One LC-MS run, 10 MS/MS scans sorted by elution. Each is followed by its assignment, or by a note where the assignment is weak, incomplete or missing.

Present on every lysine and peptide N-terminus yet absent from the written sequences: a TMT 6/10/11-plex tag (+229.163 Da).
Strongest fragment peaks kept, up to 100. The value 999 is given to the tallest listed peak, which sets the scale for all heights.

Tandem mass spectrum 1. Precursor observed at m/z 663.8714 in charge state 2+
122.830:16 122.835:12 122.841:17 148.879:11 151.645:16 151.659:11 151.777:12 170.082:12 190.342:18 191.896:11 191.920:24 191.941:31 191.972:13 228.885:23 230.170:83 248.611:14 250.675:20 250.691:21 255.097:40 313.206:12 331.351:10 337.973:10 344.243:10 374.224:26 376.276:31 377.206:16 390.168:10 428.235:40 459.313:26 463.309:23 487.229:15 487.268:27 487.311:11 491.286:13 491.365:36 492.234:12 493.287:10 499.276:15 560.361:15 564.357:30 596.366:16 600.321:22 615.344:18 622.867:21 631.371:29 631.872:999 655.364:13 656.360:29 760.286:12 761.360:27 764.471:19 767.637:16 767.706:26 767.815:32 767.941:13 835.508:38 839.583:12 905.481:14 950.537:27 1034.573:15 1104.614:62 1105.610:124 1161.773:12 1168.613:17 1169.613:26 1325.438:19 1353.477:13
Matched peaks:
  376.276 y1 +K
  463.309 y2 +S
  564.357 y3 +T
  764.471 y5 +TV
  835.508 y6 +A
  950.537 y7 +D
  377.206 b1 +M[+15.9949]
  492.234 b2 +D
  374.224 y5-NH3++
  428.235 b2-CH4SO
  600.321 b4-CH4SO
  631.872 parent-CH4SO++
  655.364 parent-NH3++
  230.170 whole tag
Candidates:
  M[+15.9949]DATVTSK, 90%
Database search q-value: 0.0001; Neutral mass: 1325.728 Da; Order not shown by the fragments: T4-V5

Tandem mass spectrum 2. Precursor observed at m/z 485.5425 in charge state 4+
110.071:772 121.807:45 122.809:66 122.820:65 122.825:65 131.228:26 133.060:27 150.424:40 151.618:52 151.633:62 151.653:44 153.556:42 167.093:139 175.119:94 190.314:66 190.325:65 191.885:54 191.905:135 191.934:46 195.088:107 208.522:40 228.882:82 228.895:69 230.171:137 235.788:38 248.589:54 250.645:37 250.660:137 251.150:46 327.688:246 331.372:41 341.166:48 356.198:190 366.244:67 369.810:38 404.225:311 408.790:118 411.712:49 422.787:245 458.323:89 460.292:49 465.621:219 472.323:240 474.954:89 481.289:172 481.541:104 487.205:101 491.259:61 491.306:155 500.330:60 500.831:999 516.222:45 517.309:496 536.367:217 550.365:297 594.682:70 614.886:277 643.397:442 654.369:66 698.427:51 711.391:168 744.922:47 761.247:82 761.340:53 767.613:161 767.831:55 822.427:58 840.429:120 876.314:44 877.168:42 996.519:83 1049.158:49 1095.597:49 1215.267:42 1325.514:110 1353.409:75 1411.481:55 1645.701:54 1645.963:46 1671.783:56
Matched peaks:
  175.119 y1 +R
  404.225 y3 +QT
  517.309 y4 +I
  654.369 y5 +H
  327.688 y5++
  711.391 y6 +G
  356.198 y6++
  840.429 y7 +E
  996.519 y9 +GV
  1095.597 y10 +V
  366.244 b3++ +KGS
  422.787 b4++ +L
  472.323 b5++ +V
  500.831 b6++ +G
  550.365 b7++ +V
  614.886 b8++ +E
  643.397 b9++ +G
  474.954 b10+++ +H
  250.645 y4-NH3++
  822.427 y7-H2O
  411.712 y7-H2O++
  481.289 parent-NH3++++
  167.093 internal GH-CO
  195.088 internal GH
  251.150 internal HI
  110.071 immonium H
  230.171 whole tag
  481.541 parent-NH3++++ isotope
Candidates:
  KGSLVGVEGHIQTR, 99%
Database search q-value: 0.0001; Neutral mass: 1938.141 Da; Order not shown by the fragments: K1-S3, Q12-T13

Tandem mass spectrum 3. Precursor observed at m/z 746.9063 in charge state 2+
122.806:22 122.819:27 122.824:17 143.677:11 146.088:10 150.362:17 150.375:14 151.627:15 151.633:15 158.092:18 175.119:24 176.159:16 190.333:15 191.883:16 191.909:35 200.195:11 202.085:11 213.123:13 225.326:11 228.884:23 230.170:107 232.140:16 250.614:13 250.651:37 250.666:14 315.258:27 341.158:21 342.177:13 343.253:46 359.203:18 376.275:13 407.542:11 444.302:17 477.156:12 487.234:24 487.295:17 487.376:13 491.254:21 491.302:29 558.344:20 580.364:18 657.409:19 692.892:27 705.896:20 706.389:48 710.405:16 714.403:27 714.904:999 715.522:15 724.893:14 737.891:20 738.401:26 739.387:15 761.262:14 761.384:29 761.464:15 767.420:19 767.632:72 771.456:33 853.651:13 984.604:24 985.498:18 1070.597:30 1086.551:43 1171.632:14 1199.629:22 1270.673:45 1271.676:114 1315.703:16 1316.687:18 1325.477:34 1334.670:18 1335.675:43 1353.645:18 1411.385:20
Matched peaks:
  175.119 y1 +R
  343.253 b1 +I
  444.302 b2 +T
  558.344 b3 +N
  657.409 b4 +V
  771.456 b5 +N
  1070.597 b8 +LGE
  1171.632 b9 +T
  158.092 y1-NH3
  359.203 y3-CH4SO
  985.498 y9-CH4SO
  1086.551 y10-CH4SO
  315.258 a1
  714.904 parent-CH4SO++
  737.891 parent-H2O++
  230.170 whole tag
Candidates:
  ITNVNLGETM[+15.9949]R, 90%
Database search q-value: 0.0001; Neutral mass: 1491.798 Da; Order not shown by the fragments: L6-E8

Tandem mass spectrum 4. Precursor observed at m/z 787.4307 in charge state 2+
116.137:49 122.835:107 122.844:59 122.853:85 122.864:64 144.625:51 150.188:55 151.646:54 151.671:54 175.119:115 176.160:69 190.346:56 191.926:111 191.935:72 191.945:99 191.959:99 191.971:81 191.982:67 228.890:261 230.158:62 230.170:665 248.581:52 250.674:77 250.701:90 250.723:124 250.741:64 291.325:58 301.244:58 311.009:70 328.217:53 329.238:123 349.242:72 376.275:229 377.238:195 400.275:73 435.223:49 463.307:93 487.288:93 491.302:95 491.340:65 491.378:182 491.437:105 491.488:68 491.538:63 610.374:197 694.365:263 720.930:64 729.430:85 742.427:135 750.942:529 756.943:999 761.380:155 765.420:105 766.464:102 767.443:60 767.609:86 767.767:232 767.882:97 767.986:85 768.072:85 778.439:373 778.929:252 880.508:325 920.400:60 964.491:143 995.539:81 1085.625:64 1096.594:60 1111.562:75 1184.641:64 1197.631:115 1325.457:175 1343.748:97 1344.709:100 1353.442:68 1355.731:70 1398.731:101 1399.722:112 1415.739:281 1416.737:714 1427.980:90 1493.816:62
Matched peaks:
  376.275 y1 +K
  463.307 y2 +S
  610.374 y3 +F
  766.464 y5 +GV
  880.508 y6 +N
  995.539 y7 +D
  1197.631 y9 +TT
  377.238 b1 +F
  694.365 b4 +TTD
  964.491 b7 +NGV
  1111.562 b8 +F
  349.242 a1
  230.170 whole tag
Candidates:
  FTTDNGVFSK, 90%
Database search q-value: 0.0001; Neutral mass: 1572.847 Da; Order not shown by the fragments: G6-V7

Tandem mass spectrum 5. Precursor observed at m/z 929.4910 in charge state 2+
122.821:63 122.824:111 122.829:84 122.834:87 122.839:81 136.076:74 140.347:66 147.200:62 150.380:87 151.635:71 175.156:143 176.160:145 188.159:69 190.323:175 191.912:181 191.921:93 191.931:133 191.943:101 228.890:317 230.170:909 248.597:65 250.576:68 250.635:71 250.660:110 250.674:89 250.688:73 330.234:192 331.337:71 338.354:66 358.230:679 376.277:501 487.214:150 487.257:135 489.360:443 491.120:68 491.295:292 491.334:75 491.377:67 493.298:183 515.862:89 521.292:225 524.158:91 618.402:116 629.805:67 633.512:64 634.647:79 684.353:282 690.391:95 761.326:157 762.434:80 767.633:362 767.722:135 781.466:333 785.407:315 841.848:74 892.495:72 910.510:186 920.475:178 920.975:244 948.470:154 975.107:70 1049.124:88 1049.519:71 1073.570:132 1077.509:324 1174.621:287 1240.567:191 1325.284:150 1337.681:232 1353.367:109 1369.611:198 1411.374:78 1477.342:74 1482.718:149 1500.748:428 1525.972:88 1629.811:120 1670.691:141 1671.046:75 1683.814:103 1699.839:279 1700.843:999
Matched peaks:
  376.277 y1 +K
  489.360 y2 +L
  618.402 y3 +E
  781.466 y4 +Y
  910.510 y5 +E
  1073.570 y6 +Y
  1174.621 y7 +T
  1337.681 y8 +Y
  1500.748 y9 +Y
  358.230 b1 +Q
  521.292 b2 +Y
  684.353 b3 +Y
  785.407 b4 +T
  948.470 b5 +Y
  1077.509 b6 +E
  1240.567 b7 +Y
  1369.611 b8 +E
  892.495 y5-H2O
  330.234 a1
  493.298 a2
  1049.519 a6
  920.475 parent-H2O++
  920.975 parent-NH3++
  136.076 immonium Y
  230.170 whole tag
Candidates:
  QYYTYEYELK, 99%
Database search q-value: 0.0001; Neutral mass: 1856.967 Da; Order not shown by the fragments: none

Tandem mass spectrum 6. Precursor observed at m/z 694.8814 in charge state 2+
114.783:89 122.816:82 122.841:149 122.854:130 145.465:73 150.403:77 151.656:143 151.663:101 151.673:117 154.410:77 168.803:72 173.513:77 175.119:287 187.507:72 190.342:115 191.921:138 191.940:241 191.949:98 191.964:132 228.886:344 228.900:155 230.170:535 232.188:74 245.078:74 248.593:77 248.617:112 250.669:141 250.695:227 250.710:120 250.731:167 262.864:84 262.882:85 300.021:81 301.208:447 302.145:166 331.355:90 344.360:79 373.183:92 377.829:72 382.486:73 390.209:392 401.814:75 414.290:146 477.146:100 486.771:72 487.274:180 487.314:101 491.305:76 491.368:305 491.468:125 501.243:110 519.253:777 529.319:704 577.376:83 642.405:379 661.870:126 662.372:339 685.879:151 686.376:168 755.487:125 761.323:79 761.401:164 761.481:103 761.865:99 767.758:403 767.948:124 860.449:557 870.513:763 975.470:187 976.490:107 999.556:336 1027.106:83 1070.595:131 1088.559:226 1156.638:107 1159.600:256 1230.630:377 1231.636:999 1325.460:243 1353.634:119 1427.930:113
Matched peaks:
  175.119 y1 +R
  390.209 y4 +AGS
  519.253 y5 +E
  860.449 y8 +LLD
  975.470 y9 +D
  1088.559 y10 +I
  301.208 b1 +A
  414.290 b2 +I
  529.319 b3 +D
  642.405 b4 +L
  755.487 b5 +L
  870.513 b6 +D
  999.556 b7 +E
  1070.595 b8 +A
  302.145 y3-NH3
  373.183 y4-NH3
  501.243 y5-H2O
  685.879 parent-H2O++
  686.376 parent-NH3++
  230.170 whole tag
Candidates:
  AIDLLDEAGSR, 99%
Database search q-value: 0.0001; Neutral mass: 1387.748 Da; Order not shown by the fragments: G9-S10

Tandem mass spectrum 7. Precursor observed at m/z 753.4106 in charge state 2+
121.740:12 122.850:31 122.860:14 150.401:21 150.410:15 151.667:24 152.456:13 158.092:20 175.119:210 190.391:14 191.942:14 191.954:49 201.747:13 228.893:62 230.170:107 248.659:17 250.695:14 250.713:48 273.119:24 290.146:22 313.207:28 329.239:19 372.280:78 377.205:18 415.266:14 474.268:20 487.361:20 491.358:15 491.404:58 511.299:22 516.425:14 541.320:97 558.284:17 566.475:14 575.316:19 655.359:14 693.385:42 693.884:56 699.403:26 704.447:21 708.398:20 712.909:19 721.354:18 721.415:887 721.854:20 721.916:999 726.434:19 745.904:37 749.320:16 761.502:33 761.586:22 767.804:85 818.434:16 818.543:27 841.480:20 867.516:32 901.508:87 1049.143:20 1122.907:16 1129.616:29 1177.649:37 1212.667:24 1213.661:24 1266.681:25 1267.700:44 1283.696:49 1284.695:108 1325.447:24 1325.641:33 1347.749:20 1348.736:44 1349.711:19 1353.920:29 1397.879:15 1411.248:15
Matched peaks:
  175.119 y1 +R
  290.146 y2 +D
  474.268 y4 +AI
  575.316 y5 +T
  901.508 y8 +NVI
  1129.616 y10 +ID
  377.205 b1 +M[+15.9949]
  818.434 b5
  158.092 y1-NH3
  273.119 y2-NH3
  558.284 y5-NH3
  541.320 b3-CH4SO
  655.359 b4-CH4SO
  867.516 b6-CH4SO
  721.415 parent-CH4SO++
  230.170 whole tag
  721.916 parent-CH4SO++ isotope
Candidates:
  M[+15.9949]IDNVITAIDR, 90%
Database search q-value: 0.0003; Neutral mass: 1504.807 Da; Order not shown by the fragments: I2-D3, N4-V5, A8-I9

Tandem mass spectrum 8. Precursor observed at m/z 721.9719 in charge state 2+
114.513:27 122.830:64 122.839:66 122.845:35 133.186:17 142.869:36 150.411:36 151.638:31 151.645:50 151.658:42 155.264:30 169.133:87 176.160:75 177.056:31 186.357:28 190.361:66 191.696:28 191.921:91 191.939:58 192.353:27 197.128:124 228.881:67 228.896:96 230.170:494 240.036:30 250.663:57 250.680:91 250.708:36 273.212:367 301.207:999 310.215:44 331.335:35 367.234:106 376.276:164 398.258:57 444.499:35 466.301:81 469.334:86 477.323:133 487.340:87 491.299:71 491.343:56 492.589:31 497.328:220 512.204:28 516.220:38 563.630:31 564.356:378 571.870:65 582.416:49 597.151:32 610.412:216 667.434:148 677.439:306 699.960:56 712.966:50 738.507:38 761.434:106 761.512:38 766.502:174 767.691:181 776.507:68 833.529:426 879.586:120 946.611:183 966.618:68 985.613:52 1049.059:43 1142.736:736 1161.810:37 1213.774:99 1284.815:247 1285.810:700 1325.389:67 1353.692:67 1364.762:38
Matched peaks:
  376.276 y1 +K
  477.323 y2 +T
  564.356 y3 +S
  677.439 y4 +I
  776.507 y5 +V
  833.529 y6 +G
  946.611 y7 +L
  1142.736 y9 +PV
  571.870 y9++
  301.207 b1 +A
  398.258 b2 +P
  497.328 b3 +V
  610.412 b4 +L
  667.434 b5 +G
  766.502 b6 +V
  879.586 b7 +I
  966.618 b8 +S
  273.212 a1
  469.334 a3
  582.416 a4
  738.507 a6
  712.966 parent-H2O++
  169.133 internal PV-CO
  197.128 internal PV
  310.215 internal PVL
  367.234 internal PVLG
  466.301 internal PVLGV
  230.170 whole tag
Candidates:
  APVLGVISTK, 99%
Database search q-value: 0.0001; Neutral mass: 1441.929 Da; Order not shown by the fragments: none

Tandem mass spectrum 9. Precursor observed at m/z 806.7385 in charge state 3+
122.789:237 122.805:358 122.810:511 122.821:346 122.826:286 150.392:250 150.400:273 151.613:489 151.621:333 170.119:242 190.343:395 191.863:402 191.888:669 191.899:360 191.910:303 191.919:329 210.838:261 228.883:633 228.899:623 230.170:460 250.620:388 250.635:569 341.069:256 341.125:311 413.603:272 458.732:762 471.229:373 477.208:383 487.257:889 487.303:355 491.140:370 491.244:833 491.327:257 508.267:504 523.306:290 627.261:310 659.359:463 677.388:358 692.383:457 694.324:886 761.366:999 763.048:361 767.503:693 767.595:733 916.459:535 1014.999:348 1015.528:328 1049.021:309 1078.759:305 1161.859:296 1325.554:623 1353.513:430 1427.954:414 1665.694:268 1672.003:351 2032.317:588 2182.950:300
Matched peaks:
  523.306 y2 +M[+15.9949]K
  659.359 b5
  916.459 b7 +QE
  1015.528 b8 +V
  677.388 y4-CH4SO
  230.170 whole tag
Candidates:
  AGATEQEVAAEIDYAM[+15.9949]M[+15.9949]K, 60%
Neutral mass: 2417.194 Da

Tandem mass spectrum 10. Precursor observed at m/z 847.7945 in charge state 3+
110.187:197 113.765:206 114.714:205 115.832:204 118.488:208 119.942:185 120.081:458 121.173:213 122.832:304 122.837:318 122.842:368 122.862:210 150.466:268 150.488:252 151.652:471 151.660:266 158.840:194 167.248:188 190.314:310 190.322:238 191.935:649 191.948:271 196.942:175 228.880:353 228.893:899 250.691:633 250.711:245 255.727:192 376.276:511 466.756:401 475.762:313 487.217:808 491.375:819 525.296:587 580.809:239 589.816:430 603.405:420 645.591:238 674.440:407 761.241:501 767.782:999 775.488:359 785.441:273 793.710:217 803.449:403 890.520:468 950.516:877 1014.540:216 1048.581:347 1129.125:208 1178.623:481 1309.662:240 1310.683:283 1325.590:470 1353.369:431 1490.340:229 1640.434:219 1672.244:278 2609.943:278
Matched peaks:
  376.276 y1 +K
  603.405 y3 +NL
  674.440 y4 +A
  775.488 y5 +T
  890.520 y6 +D
  1048.581 y8 +SA
  803.449 b7
  950.516 b8 +F
  1178.623 b10 +VE
  1309.662 b11 +M
  785.441 b7-H2O
  120.081 immonium F
Candidates:
  GLGTTGSFVEMIASADTANLK, 99%
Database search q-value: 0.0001; Neutral mass: 2540.362 Da; Order not shown by the fragments: G1-S7, V9-E10, I12-A13, S14-A15, N19-L20

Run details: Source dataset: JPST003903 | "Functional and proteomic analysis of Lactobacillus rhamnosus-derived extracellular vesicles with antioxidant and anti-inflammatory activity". Source species: Lacticaseibacillus rhamnosus. The study compares the proteomes of naturally secreted extracellular vesicles (EVs) and artificially generated cell-derived vesicles (CDVs) from a water kefir isolate of Lactobacillus rhamnosus. The vesicle types were also compared in antioxidant and anti-inflammatory cell assays. Six samples were TMT 6-plex labelled and pooled into one LC-MS/MS run. Vesicles lysed in 8 M urea, reduced with DTT, alkylated with iodoacetamide, trypsin digested, C18 desalted, TMT 6-plex labelled and pooled; nano-LC on PepMap C18 50 cm, 180 min gradient, Orbitrap Exploris 480. Experimental condition: strain: BS-Pro-8 (KCTC 15876BP); material: bacterial vesicles (extracellular vesicles and cell-derived vesicles, pooled); method: TMT 6-plex, nano-LC C18, Orbitrap Exploris 480; tmt channels: extracellular vesicles and cell-derived vesicles. Protease used: trypsin. Note that fragmentation was by HCD.